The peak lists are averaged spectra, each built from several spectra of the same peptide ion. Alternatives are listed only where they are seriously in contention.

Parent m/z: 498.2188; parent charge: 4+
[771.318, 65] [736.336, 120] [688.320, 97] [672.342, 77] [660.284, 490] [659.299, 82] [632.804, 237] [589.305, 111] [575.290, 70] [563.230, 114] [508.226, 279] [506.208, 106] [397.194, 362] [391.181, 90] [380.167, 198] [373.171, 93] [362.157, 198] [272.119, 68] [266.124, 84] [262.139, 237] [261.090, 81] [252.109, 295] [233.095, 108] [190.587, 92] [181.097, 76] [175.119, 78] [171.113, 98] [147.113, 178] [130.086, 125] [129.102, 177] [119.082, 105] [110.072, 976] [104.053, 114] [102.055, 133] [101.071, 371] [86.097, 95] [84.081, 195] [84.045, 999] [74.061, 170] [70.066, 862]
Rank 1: HNQQPTETEHQPGN(deam)EDK - 0.99
Theoretical neutral mass: 1988.8460 Da | Explained intensity: 78% | Cleavages seen: 9 of 16 | Source protein: Hydrogenase-1 small chain (hyaA, P69739) | Organism: Escherichia coli | Order not shown by the fragments: H1-N2, P5-Q11
Interpreted peaks:
- 147.113: y1
- 74.061: y1++
- 262.139: y2
- 391.181: y3
- 506.208: y4
- 563.230: y5
- 660.284: y6
- 252.109: b2
- 380.167: b3
- 190.587: b3++
- 508.226: b4
- 129.102: y1-H2O
- 130.086: y1-NH3
- 373.171: y3-H2O
- 771.318: y7-NH3
- 362.157: b3-H2O
- 688.320: b6-H2O
- 266.124: internal-HQ
- 70.066: immonium P
- 84.045: immonium E-H2O
- 84.081: immonium K-NH3
- 101.071: immonium Q
- 102.055: immonium E
- 110.072: immonium H

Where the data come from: Source organism: Escherichia coli. Spectra were acquired by HCD fragmentation.